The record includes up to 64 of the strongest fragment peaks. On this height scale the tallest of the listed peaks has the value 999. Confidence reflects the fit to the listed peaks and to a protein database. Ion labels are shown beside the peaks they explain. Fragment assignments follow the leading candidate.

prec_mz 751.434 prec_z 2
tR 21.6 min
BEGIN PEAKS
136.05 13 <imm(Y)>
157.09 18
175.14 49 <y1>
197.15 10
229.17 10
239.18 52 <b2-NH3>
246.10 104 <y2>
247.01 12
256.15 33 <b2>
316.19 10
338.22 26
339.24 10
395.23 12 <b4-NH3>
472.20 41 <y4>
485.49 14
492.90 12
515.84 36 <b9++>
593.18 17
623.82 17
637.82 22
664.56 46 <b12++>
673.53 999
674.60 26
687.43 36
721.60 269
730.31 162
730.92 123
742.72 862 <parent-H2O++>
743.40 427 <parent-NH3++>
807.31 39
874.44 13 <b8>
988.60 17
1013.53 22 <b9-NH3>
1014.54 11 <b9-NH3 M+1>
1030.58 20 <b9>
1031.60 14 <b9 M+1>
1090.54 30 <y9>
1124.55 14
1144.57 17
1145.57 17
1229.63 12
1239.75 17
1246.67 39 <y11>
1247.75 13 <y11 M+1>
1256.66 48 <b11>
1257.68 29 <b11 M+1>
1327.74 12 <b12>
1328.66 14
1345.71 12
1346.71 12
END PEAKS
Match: VRGVLYSVRPEAR (very high, 99%)
Intensity explained: 49%
Bonds covered: 6 of 12
Neutral mass: 1500.853 Da
Order not shown by the fragments: V1-R2, G3-V4, L5-V8, P10-E11

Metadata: Protease used: trypsin. Acquired on Orbitrap Fusion with HCD. Fragments were measured at unit resolution, so match them within 0.5 m/z.